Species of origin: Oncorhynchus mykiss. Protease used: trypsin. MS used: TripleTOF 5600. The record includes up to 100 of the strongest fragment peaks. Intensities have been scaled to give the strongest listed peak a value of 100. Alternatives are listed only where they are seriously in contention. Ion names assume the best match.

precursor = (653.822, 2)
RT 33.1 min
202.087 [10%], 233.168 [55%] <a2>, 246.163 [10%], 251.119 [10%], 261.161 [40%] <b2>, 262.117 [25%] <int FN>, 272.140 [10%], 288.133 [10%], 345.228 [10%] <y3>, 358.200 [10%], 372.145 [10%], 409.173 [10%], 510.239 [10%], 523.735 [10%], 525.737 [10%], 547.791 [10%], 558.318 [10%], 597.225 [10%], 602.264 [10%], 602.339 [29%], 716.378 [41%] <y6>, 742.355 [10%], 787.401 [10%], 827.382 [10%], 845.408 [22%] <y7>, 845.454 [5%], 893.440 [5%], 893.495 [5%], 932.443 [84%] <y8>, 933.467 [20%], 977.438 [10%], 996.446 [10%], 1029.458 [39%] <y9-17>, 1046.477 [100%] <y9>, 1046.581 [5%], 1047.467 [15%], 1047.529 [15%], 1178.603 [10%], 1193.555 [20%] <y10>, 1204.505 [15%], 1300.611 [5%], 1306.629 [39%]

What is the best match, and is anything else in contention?
LFNSENQEVAR, 99%

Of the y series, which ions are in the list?
y3, y6, y7, y8, y9 and y10.

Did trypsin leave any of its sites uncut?
No missed cleavages.